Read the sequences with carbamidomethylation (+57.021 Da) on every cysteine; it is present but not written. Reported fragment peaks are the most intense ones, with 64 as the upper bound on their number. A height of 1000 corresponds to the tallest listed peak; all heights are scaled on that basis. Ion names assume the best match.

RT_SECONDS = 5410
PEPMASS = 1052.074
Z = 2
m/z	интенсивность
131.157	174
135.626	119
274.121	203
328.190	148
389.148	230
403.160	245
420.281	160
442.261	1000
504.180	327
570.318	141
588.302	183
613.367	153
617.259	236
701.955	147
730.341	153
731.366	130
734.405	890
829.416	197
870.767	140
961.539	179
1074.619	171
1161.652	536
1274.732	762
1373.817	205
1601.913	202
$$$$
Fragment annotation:
y6	734.405
y8	961.539
y9	1074.619
y10	1161.652
y11	1274.732
y12	1373.817
y14	1601.913
b2	274.121
b3	403.160
b5	617.259
b6	730.341
b7	829.416
int(CEV)	389.148
int(PFETL)	588.302
Likeliest peptide: ICEVDLVISLNIPFETLK
Confidence: firm, 99%
Mods: only the fixed ones; Calculated monoisotopic mass: 2102.1333 Da; Bond coverage: 10 of 17; Protein match: Adenylate kinase 4, mitochondrial (AK4, P27144); Protein positions: 103-120; Stretches of unproven order: I1-C2, N11-I12, P13-K18

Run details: The sample was obtained from Homo sapiens. Sample details: material: laser-microdissected glomeruli (FFPE kidney biopsy). The protease used was trypsin.